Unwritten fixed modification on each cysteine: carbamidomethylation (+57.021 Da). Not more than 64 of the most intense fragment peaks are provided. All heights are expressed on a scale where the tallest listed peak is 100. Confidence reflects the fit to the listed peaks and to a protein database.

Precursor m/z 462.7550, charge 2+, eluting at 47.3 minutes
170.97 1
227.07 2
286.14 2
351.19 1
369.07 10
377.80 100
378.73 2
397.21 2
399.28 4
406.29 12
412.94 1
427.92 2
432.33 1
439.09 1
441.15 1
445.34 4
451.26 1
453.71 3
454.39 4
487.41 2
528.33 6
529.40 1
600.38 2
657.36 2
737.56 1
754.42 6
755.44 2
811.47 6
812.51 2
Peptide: LGPEEITR(+10) 99%
Mods: a heavy SILAC label on R8
Elemental formula: C33[13C]6H67N7[15N]4O14
Mass error: +0.3 ppm
Backbone bonds with an ion: 5 of 7
Source protein: DNA-directed RNA polymerase subunit beta (rpoB, A6QEJ4)
Observed mass: 923.495 Da
Annotation: 286.14 y2, 377.80 y6++, 397.21 b4, 399.28 y3, 406.29 y7++, 453.71 precursor-H2O++, 528.33 y4, 529.40 y4 isotope, 754.42 y6, 755.44 y6 isotope, 811.47 y7, 812.51 y7 isotope

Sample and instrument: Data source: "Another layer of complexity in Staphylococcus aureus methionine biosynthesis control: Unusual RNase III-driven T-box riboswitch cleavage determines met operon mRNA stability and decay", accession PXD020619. organism=Staphylococcus aureus subsp. aureus str. Newman. The protease used was trypsin. Fragmentation: CID. Fragments were measured at unit resolution, so match them within 0.5 m/z.